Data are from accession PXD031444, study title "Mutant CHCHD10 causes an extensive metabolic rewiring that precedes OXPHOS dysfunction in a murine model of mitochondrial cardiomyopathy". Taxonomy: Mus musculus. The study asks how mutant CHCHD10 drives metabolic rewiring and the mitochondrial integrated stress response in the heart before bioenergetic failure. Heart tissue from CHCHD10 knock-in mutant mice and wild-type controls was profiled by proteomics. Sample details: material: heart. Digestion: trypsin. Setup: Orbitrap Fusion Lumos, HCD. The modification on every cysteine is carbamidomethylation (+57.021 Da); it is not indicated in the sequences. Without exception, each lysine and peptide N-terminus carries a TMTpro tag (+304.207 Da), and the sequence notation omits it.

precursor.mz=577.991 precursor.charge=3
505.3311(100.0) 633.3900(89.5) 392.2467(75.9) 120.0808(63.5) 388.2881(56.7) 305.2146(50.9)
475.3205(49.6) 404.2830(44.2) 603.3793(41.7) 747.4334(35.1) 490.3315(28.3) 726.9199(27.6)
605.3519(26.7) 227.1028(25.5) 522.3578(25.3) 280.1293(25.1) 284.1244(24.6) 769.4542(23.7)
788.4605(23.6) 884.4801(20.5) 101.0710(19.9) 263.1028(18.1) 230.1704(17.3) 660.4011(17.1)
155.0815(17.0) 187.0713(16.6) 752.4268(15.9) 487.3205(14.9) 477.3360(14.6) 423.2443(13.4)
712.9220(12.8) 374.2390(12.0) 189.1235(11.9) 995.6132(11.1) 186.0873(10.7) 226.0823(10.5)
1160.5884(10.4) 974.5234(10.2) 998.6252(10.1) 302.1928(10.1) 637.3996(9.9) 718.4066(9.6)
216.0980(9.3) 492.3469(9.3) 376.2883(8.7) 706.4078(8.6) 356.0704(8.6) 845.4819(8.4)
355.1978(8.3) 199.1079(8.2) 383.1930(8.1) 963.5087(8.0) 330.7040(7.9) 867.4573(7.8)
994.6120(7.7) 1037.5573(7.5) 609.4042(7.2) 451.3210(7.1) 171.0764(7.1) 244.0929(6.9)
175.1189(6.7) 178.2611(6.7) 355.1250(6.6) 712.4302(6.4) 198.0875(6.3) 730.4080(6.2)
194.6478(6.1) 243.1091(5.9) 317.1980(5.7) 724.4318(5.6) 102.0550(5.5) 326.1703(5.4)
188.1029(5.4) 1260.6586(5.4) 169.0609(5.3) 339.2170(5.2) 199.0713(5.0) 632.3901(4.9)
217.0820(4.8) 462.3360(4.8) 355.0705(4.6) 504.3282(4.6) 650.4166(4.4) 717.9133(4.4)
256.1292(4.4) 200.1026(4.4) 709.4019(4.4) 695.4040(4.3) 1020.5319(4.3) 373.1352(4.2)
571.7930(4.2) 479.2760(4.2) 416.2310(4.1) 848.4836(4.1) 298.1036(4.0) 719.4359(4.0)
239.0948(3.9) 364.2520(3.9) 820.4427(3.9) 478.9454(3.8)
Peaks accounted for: y2 +FN at 280.1293, y3 +K at 712.4302, y4 +G at 769.4542, y5 +D at 884.4801, b1 +S at 392.2467, b2 +L at 505.3311, b3 +Q at 633.3900, b4 +N at 747.4334, b5 +T at 848.4836, b6 +D at 963.5087, b7 +G at 1020.5319, b8(2+) +K at 726.9199, y2-NH3 at 263.1028, y3-NH3 at 695.4040, y4-NH3 at 752.4268, y5-NH3 at 867.4573, b2-H2O at 487.3205, b4-NH3 at 730.4080, b8-H2O(2+) at 717.9133, b8-NH3(2+) at 718.4066, a1 at 364.2520, a2 at 477.3360, a4 at 719.4359, GKF internal at 637.3996, TDGK internal at 706.4078, imm Q at 101.0710, imm F at 120.0808, cleaved tag at 305.2146
Sequence: SLQNTDGKFN
Estimated probability: 99%
Alternatives: n/a
Mods: only the fixed ones
Formula: C63[13C]14H124N16[15N]4O24
Intensity explained: 45%
Source protein: BAG family molecular chaperone regulator 2 (Bag2, Q91YN9)
Neutral mass: 1730.951 Da
Order not fixed by the main ion series: F9-N10